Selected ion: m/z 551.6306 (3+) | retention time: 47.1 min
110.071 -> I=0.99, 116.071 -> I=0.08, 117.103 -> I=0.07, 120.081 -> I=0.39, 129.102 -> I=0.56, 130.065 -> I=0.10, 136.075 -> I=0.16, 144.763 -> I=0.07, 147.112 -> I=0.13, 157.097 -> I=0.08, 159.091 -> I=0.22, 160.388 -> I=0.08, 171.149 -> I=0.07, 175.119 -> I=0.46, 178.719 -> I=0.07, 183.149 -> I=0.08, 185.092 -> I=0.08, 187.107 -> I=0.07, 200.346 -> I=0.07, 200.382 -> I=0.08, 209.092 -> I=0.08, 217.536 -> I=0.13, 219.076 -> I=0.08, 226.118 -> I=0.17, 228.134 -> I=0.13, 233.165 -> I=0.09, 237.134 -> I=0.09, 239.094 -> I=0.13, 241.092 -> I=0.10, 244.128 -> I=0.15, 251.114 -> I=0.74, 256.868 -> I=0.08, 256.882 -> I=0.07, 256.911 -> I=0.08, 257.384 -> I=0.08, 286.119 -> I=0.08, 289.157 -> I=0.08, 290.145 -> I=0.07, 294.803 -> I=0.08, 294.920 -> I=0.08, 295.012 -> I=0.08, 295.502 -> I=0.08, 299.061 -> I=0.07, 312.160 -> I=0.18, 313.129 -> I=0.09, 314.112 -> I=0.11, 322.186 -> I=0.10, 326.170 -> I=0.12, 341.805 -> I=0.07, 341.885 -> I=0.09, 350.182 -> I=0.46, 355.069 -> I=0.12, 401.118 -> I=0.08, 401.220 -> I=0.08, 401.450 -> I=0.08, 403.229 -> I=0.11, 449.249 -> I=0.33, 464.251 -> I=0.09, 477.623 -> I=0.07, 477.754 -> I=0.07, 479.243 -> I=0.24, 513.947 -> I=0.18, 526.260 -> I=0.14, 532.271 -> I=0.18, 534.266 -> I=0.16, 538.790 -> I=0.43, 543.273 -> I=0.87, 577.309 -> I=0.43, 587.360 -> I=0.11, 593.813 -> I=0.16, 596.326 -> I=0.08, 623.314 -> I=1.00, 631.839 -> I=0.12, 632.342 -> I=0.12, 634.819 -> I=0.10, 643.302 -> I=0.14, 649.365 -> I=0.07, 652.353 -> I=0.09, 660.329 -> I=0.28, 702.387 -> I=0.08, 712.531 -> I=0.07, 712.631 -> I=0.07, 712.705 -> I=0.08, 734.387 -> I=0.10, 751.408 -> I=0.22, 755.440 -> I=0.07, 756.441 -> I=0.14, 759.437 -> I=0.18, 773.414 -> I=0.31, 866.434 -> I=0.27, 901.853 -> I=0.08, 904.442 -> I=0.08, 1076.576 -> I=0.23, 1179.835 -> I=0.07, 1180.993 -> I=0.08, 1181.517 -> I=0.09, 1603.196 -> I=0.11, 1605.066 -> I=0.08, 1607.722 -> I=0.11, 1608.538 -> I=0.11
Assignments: 175.119 y1 +R | 526.260 y4 +STY | 623.314 y5 +P | 312.160 y5^2 | 751.408 y6 +K | 866.434 y7 +D | 1076.576 y9 +PL | 538.790 y9^2 | 652.353 y11^2 +VQ | 513.947 y13^3 +HV | 251.114 b2 +[+42.0106]-AH | 350.182 b3 +V | 449.249 b4 +V | 577.309 b5 +Q | 289.157 b5^2 | 734.387 y6-NH3 | 593.813 y10-H2O^2 | 322.186 a3 | 326.170 internal PLD | 110.071 immonium H | 136.075 immonium Y
Interpretation: [+42.0106]-AHVVQPLDKPSTYR (prob. 99%)
Mods: acetylation on the N-terminus
Calculated monoisotopic mass: 1651.8682 Da
Error: +1.1 ppm
Matched intensity: 42%
Bonds covered: 10 of 13
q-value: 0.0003
Protein match: Nuclear cap-binding protein subunit 2 (A0A0F7SR16)
Location: 2-15
Precursor neutral mass: 1651.870 Da
Order not shown by the fragments: P6-L7, S11-Y13

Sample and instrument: The origin of the sample is Phaffia rhodozyma. Digest: trypsin. Acquisition details: instrument Q Exactive HF-X, fragmentation HCD.